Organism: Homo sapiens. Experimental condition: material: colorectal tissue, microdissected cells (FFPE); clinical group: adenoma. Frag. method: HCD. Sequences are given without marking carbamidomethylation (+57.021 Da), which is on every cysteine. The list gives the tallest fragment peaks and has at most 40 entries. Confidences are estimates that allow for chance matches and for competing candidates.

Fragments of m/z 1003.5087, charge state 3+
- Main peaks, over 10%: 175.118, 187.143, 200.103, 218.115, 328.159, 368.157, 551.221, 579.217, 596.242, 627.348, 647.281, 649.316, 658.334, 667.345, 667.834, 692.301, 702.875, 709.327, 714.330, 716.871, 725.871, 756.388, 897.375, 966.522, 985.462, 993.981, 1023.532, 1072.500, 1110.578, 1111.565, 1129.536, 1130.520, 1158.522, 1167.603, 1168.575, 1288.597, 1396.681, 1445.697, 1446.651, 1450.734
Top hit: RLEVEEPLGSGPSVLGTGTGGSGGFHLAQQA (highly likely)
Formula: C129H206N38O45
Calculated mass: 3007.4999 Da
Mass error: +1.4 ppm
Share of listed intensity explained: 55%
Protein: Lamin-B2 (LMNB2, Q03252)
Position in protein: 438-468
Species: Homo sapiens
Measured neutral mass: 3007.504 Da
Order taken from the database: R1-E5, P7-L8, P12-V14, G16-T19, G21-F25, H26-Q29, Q30-A31
Peak assignments: 218.115 = y(2); 667.345 = y(6); 1072.500 = y(11); 1129.536 = y(12); 1445.697 = y(16); 627.348 = b(5); 756.388 = b(6); 966.522 = b(8); 1023.532 = b(9); 1110.578 = b(10); 1167.603 = b(11); 1450.734 = b(14); 725.871 = b(14)²⁺; 200.103 = y(2)-H2O; 328.159 = y(3)-H2O; 714.330 = y(16)-H2O²⁺; 667.834 = b(13)-NH3²⁺; 716.871 = b(14)-H2O²⁺